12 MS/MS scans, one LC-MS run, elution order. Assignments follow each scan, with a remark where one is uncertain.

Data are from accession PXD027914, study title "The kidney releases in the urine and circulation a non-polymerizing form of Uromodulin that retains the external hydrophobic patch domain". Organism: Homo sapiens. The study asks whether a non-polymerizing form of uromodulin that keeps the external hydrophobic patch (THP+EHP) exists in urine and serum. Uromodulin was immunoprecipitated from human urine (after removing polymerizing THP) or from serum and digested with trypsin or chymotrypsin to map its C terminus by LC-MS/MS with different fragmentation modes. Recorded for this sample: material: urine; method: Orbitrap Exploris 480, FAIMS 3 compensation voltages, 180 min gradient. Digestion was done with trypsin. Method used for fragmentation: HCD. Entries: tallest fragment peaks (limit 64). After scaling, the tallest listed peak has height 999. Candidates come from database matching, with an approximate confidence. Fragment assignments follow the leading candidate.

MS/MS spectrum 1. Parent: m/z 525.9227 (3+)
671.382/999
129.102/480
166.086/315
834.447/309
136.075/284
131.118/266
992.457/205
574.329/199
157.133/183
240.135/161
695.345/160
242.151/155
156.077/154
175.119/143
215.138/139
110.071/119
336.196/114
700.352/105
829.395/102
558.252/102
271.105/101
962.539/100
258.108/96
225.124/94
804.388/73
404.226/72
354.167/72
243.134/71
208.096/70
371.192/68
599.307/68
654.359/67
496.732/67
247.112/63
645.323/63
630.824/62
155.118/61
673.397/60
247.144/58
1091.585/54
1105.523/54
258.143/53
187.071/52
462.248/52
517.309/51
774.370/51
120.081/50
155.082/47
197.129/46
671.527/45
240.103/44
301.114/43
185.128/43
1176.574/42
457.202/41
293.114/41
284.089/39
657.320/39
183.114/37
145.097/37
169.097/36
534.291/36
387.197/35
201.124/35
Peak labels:
m/z 110.071: immonium H
m/z 136.075: immonium Y
m/z 175.119: y1
m/z 462.248: y3
m/z 496.732: y7^2+
m/z 599.307: y4
m/z 700.352: y5
m/z 829.395: y6
m/z 992.457: y7
m/z 1176.574: y9
Best match: VNGEAIYETHTWR (99%)
Neutral mass: 1574.746 Da
Apparently also in the isolation window: LQELEKYPGIQTR (3+), giving b2 242.151, b3 371.192, y3 404.226, y4 517.309, y5 574.329, y6 671.382, y7 834.447, y8 962.539, y9 1091.585

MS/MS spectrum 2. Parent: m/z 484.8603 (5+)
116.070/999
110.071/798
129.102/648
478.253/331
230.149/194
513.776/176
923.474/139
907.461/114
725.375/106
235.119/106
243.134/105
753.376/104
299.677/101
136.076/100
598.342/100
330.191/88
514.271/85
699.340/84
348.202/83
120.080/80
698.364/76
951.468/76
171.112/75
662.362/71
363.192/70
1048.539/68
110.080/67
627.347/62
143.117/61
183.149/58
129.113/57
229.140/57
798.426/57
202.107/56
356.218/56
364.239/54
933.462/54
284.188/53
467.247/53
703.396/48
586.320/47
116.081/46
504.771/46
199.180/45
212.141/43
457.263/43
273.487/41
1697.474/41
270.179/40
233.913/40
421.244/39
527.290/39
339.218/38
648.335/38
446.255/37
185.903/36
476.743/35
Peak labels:
m/z 110.071: immonium H
m/z 116.070: y1
m/z 129.113: immonium R
m/z 143.117: internal-AV-CO
m/z 171.112: internal-AV
m/z 212.141: internal-TK-H2O
m/z 230.149: internal-TK
m/z 235.119: b2
m/z 243.134: b4^2+
m/z 299.677: b5^2+
m/z 330.191: b3-H2O
m/z 348.202: b3
m/z 356.218: b6^2+
m/z 467.247: b4-H2O
m/z 478.253: b8^2+
m/z 504.771: b9-H2O^2+
m/z 513.776: b9^2+
m/z 598.342: b5
m/z 648.335: y11^2+
m/z 753.376: internal-PELRPC(cam)
m/z 951.468: y8-H2O
Best match: HPLHLLEDAVTKPELRPC(cam)PTP (90%)
Neutral mass: 2419.265 Da

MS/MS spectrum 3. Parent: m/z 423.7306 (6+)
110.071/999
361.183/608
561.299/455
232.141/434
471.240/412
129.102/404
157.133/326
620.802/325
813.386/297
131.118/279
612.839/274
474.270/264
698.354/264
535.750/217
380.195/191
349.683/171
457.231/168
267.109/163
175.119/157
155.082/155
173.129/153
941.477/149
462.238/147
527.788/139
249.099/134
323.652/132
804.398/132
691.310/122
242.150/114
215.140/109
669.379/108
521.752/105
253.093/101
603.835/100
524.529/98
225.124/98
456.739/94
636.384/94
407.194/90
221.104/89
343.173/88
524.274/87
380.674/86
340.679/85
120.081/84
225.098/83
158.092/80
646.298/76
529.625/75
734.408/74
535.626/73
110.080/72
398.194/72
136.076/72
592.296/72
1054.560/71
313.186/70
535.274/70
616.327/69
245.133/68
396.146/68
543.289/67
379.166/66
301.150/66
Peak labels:
m/z 110.071: immonium H
m/z 158.092: y1-NH3
m/z 175.119: y1
m/z 225.098: internal-HS
m/z 225.124: b2-NH3
m/z 232.141: y2
m/z 242.150: b2
m/z 249.099: internal-EH-H2O
m/z 253.093: internal-DH
m/z 267.109: internal-EH
m/z 313.186: b3
m/z 340.679: y6-H2O^2+
m/z 343.173: y3-H2O
m/z 349.683: y6^2+
m/z 361.183: y3
m/z 380.195: internal-IEH
m/z 398.194: y7-H2O^2+
m/z 407.194: y7^2+
m/z 462.238: y8-H2O^2+
m/z 471.240: y8^2+
m/z 474.270: y4
m/z 527.788: y9^2+
m/z 543.289: y5-H2O
m/z 561.299: y5
m/z 592.296: b10-NH3^2+
m/z 603.835: y11-H2O^2+
m/z 612.839: y11^2+
m/z 669.379: y12^2+
m/z 698.354: y6
m/z 804.398: b7-NH3
m/z 813.386: y7
m/z 941.477: y8
m/z 1054.560: y9
Best match: LQAIEHELHELGLLKDHSLEGR (99%)
Neutral mass: 2536.340 Da

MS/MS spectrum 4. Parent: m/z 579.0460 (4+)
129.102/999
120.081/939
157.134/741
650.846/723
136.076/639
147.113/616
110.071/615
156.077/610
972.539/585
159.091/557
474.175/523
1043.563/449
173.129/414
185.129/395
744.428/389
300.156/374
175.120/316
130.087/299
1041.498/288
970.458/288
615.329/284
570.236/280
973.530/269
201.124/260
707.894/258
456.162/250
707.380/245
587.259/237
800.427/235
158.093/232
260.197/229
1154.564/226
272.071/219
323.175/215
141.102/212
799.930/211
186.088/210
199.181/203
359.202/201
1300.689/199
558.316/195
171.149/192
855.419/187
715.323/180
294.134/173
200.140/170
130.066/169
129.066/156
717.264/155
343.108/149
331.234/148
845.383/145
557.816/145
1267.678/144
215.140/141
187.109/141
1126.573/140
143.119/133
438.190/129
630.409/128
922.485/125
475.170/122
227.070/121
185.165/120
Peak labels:
m/z 129.102: y1-H2O
m/z 130.087: y1-NH3
m/z 147.113: y1
m/z 260.197: y2
m/z 272.071: b2-NH3
m/z 300.156: internal-IAD
m/z 331.234: y3
m/z 343.108: b3-NH3
m/z 456.162: b4-H2O
m/z 474.175: b4
m/z 557.816: y10^2+
m/z 558.316: y10^2+ M+1
m/z 570.236: b5-NH3
m/z 587.259: b5
m/z 615.329: y11^2+
m/z 650.846: y12^2+
m/z 715.323: b6
m/z 799.930: y15^2+
m/z 800.427: y15^2+ M+1
m/z 1300.689: y12
Best match: QC(cam)ANLQNAIADAEQRGELALK (99%)
Neutral mass: 2312.155 Da

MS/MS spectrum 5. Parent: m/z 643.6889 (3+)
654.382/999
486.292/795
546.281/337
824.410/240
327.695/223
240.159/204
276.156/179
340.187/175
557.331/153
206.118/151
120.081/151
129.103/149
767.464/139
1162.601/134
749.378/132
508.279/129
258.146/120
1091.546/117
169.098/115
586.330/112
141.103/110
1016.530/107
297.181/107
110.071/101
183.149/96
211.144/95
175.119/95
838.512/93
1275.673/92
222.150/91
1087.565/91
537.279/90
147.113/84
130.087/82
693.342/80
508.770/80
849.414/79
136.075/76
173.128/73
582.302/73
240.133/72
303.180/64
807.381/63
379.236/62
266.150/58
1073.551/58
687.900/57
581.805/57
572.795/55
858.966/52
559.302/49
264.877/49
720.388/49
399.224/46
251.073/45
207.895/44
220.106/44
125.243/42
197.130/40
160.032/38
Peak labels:
m/z 110.071: immonium H
m/z 120.081: immonium F
m/z 175.119: y1
m/z 327.695: b5^2+
m/z 537.279: y9-H2O^2+
m/z 546.281: y9^2+
m/z 572.795: y10-H2O^2+
m/z 581.805: y10^2+
m/z 582.302: y10^2+ M+1
m/z 654.382: b5
m/z 767.464: b6
m/z 1073.551: y9-H2O
m/z 1091.546: y9
m/z 1162.601: y10
m/z 1275.673: y11
Best match: FQKLHLAC(cam)GSERLTLR (90%)
Neutral mass: 1928.045 Da

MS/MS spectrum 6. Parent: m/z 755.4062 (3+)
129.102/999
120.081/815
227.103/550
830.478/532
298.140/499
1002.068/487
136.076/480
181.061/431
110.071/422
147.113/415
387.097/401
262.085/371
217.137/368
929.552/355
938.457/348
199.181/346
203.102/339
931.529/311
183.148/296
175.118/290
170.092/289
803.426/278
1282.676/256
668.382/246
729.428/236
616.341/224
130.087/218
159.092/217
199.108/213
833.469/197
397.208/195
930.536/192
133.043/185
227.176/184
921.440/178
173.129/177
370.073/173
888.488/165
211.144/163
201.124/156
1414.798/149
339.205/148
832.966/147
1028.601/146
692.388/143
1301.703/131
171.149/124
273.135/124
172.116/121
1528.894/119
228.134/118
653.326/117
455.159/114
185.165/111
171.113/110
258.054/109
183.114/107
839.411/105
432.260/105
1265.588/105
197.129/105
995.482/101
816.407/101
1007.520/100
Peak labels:
m/z 110.071: immonium H
m/z 175.118: y1
m/z 262.085: b2
m/z 432.260: y3
m/z 668.382: y16^3+
m/z 803.426: y6
m/z 832.966: y13^2+
m/z 833.469: y13^2+ M+1
m/z 888.488: y14-NH3^2+
m/z 931.529: y7
m/z 1002.068: y16^2+
m/z 1301.703: y10
m/z 1414.798: y11
Best match: NM(ox)PLQHLLEQIKELEKER (90%)
Neutral mass: 2263.197 Da

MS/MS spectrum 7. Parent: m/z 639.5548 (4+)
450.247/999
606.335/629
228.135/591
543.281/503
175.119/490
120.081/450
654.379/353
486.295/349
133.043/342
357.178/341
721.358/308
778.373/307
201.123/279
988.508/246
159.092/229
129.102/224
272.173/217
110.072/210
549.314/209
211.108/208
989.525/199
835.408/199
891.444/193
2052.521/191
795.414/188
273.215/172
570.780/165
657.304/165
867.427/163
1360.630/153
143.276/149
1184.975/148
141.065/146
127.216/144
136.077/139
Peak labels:
m/z 110.072: immonium H
m/z 120.081: immonium F
m/z 133.043: immonium C(cam)
m/z 159.092: immonium W
m/z 175.119: y1
m/z 211.108: b2-NH3
m/z 228.135: b2
m/z 357.178: b3
m/z 450.247: y3
m/z 549.314: y4
m/z 606.335: y5
m/z 721.358: y6
m/z 835.408: y7
Best match: VQEAPIDEHWIIEC(cam)NDGVFQR (90%)
Neutral mass: 2554.190 Da

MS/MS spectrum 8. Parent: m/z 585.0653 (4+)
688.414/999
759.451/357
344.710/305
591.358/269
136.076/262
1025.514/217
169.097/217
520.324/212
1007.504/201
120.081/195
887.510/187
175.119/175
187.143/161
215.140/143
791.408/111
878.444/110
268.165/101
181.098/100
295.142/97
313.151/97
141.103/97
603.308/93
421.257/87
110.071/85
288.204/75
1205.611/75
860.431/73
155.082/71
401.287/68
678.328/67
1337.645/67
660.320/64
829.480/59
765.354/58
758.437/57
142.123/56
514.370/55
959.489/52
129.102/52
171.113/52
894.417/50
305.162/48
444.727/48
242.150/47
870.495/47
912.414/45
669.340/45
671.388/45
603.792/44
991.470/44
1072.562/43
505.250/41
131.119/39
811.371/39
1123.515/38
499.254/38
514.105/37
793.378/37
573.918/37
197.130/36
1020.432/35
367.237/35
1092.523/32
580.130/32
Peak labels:
m/z 110.071: immonium H
m/z 120.081: immonium F
m/z 136.076: immonium Y
m/z 141.103: internal-AP-CO
m/z 169.097: internal-AP
m/z 171.113: internal-AV
m/z 175.119: y1
m/z 187.143: a2
m/z 197.130: b2-H2O
m/z 215.140: b2
m/z 242.150: internal-IQ
m/z 268.165: internal-PAV
m/z 295.142: internal-PTN-H2O
m/z 305.162: y2-NH3
m/z 313.151: internal-PTN
m/z 344.710: y6^2+
m/z 367.237: internal-PAVV
m/z 421.257: y3
m/z 520.324: y4
m/z 591.358: y5
m/z 603.308: b10-H2O^2+
m/z 660.320: b5-H2O
m/z 669.340: b11^2+
m/z 671.388: y6-NH3
m/z 678.328: b5
m/z 688.414: y6
m/z 759.451: y7
m/z 791.408: b6
m/z 860.431: b7-H2O
m/z 870.495: y8-NH3
m/z 878.444: b7
m/z 887.510: y8
m/z 1007.504: b8-H2O
m/z 1025.514: b8
m/z 1205.611: b10-H2O
m/z 1337.645: b11
Best match: ITYYHLSFPTNIQAPAVVFR (99%)
Neutral mass: 2336.232 Da

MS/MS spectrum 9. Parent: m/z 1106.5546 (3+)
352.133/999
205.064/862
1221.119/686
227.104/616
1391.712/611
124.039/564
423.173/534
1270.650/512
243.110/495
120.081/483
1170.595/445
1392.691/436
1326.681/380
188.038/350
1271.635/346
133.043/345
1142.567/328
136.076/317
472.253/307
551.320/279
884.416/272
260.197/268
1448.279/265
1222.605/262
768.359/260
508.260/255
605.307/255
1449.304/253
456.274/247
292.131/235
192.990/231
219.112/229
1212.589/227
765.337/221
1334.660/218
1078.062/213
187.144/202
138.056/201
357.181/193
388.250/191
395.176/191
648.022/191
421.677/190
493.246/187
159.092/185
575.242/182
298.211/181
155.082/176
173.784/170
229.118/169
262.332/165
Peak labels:
m/z 120.081: immonium F
m/z 136.076: immonium Y
m/z 205.064: b2
m/z 219.112: internal-FA
m/z 229.118: internal-ID
m/z 243.110: internal-NQ
m/z 260.197: y2
m/z 292.131: internal-YQ
m/z 352.133: b3
m/z 388.250: y3
m/z 395.176: a4
m/z 423.173: b4
m/z 472.253: b5-CH4SO
m/z 551.320: y4
m/z 1078.062: y18^2+
m/z 1170.595: y20^2+
m/z 1221.119: y21^2+
m/z 1270.650: y22^2+
m/z 1391.712: y24^2+
Best match: GM(ox)FAINQVTGQLTTANVIDREEQSFYQLK (90%)
Neutral mass: 3316.642 Da

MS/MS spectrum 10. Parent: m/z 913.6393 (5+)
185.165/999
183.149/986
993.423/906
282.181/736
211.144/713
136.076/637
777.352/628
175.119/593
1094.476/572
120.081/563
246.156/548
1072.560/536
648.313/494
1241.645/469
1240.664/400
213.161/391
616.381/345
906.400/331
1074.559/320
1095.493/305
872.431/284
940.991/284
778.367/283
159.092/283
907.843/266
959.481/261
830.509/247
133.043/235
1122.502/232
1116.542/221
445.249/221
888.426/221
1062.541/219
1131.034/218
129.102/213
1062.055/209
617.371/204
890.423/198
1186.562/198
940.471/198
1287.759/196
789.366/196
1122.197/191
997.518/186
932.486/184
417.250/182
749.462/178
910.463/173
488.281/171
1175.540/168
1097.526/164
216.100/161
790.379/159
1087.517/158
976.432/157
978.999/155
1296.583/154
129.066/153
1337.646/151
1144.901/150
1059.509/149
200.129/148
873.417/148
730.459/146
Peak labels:
m/z 120.081: immonium F
m/z 133.043: immonium C(cam)
m/z 136.076: immonium Y
m/z 175.119: y1
m/z 185.165: a2
m/z 213.161: b2
m/z 246.156: y2
m/z 282.181: internal-PLA
m/z 488.281: y4
m/z 648.313: y5
m/z 777.352: y6
m/z 906.400: y7
m/z 993.423: y8
m/z 1094.476: y9
m/z 1296.583: y21-NH3^2+
Best match: VLPLAYSQETVSFYEDLKNHYKDILQSC(cam)QTSEEC(cam)ELAR (60%)
Neutral mass: 4563.160 Da

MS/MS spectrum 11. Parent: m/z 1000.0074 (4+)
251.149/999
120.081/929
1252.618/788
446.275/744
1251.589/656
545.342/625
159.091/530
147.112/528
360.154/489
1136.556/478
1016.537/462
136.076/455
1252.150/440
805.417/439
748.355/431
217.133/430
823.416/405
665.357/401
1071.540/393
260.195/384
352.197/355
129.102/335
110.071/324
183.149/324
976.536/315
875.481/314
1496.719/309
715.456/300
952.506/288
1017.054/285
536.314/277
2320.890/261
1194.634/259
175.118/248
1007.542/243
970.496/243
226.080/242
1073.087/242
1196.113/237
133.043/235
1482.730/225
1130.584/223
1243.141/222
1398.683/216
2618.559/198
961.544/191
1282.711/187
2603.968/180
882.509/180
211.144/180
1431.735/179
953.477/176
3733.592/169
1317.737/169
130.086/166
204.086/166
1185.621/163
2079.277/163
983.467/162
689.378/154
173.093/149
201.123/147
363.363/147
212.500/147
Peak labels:
m/z 110.071: immonium H
m/z 120.081: immonium F
m/z 129.102: y1-H2O
m/z 130.086: y1-NH3
m/z 133.043: immonium C(cam)
m/z 147.112: y1
m/z 159.091: immonium W
m/z 173.093: internal-TA
m/z 183.149: internal-PL-CO
m/z 201.123: internal-LS
m/z 211.144: internal-PL
m/z 251.149: b2
m/z 260.195: y2
m/z 352.197: b3
m/z 360.154: internal-PFD
m/z 446.275: y3
m/z 536.314: b5
m/z 545.342: y4
m/z 665.357: b6
m/z 715.456: y6
m/z 748.355: y12^2+
m/z 805.417: b8-H2O
m/z 823.416: b8
m/z 875.481: y7
m/z 952.506: b18^2+
m/z 970.496: b9
m/z 976.536: y8
m/z 983.467: y16^2+
m/z 1007.542: b19-H2O^2+
m/z 1016.537: b19^2+
m/z 1071.540: b10
m/z 1073.087: b20^2+
m/z 1136.556: y9
m/z 1185.621: b22-H2O^2+
m/z 1194.634: b22^2+
m/z 1243.141: b23-NH3^2+
m/z 1251.589: y10
Best match: LHTLAEGTFTPLTALSHLQINENPFDC(cam)TC(cam)GIVWLK (99%)
Neutral mass: 3996.000 Da

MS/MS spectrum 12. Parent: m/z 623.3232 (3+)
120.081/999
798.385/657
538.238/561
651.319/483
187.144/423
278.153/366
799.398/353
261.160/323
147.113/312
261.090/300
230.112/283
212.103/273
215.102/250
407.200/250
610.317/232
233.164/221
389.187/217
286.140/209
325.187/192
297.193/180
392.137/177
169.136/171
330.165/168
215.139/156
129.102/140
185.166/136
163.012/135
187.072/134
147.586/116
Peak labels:
m/z 120.081: immonium F
m/z 129.102: y1-H2O
m/z 147.113: y1
m/z 187.072: internal-DA
m/z 187.144: internal-TI-CO
m/z 212.103: b3-H2O
m/z 215.102: internal-VD
m/z 215.139: internal-TI
m/z 230.112: b3
m/z 233.164: internal-LF-CO
m/z 261.090: internal-ME
m/z 261.160: internal-LF
m/z 278.153: y2
m/z 286.140: internal-VDA
m/z 325.187: b4-H2O
m/z 330.165: internal-LDT
m/z 389.187: y3-H2O
m/z 407.200: y3
m/z 538.238: y4
m/z 610.317: b7-H2O
m/z 651.319: y5
m/z 798.385: y6
Best match: GATIVDALDTLFIMEMK (90%)
Neutral mass: 1866.948 Da